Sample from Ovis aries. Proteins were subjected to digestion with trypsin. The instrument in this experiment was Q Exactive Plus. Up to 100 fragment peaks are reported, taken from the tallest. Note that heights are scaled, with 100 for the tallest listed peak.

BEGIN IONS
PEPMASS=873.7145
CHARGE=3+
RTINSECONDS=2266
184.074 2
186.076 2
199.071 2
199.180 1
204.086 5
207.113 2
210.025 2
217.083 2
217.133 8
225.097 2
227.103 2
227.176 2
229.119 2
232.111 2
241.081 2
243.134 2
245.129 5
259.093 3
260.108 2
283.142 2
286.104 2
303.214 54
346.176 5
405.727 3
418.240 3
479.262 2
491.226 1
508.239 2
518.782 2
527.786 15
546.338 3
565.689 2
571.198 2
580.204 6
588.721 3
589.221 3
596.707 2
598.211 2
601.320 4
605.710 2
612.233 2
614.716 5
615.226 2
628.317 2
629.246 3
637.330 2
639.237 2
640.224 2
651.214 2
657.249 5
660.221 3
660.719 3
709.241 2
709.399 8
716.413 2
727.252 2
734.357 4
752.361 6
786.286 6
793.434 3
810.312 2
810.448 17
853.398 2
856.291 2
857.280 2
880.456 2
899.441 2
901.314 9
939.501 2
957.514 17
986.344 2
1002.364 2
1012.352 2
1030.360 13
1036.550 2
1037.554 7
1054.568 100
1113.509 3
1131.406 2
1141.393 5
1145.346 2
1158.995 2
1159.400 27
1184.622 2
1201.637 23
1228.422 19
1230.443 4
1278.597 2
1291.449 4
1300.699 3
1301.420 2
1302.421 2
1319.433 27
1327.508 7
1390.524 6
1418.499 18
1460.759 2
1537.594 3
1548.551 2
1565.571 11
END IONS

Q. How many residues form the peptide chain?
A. Residues: 21.

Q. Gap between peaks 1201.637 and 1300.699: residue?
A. The match is valine (V): gap 99.062, residue mass 99.068.

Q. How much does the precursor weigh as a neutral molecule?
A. 2618.122 Da, obtained as 3 × (m/z − 1.00728).

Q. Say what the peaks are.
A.
y2 303.214
y3 418.240
y4 546.338
y5 709.399
y6 810.448
y6++ 405.727
y7 957.514
y7++ 479.262
y8 1054.568
y8++ 527.786
y9 1201.637
y9++ 601.320
y10 1300.699
b6 657.249
b7 786.286
b8 901.314
b9 1030.360
b10 1159.400
b10++ 580.204
b11 1319.433
b11++ 660.221
b12 1418.499
b13 1565.571
y7-H2O 939.501
y8-H2O 1036.550
y8-H2O++ 518.782
b3-H2O 286.104
b6-H2O 639.237
b9-H2O 1012.352
b10-H2O 1141.393
b10-H2O++ 571.198
b11-H2O 1301.420
b11-H2O++ 651.214
a9 1002.364
a10 1131.406
SE-H2O internal 199.071
SE internal 217.083
FP-CO internal 217.133
SH internal 225.097
C(+57.02)V-CO internal 232.111
EE-H2O internal 241.081
FP internal 245.129
EE internal 259.093
C(+57.02)V internal 260.108
PFT internal 346.176
TYKD internal 508.239
PFTYK internal 637.330
PFTYKD internal 752.361
b11++ isotope 660.719
b11-H2O isotope 1302.421

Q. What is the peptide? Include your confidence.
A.
1. SSEESHEDEEC(+57.02)VFPFTYKDKR - near certain

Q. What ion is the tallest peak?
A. It is y8 at m/z 1054.568: the last 8 residues (PFTYKDKR), charge 1+.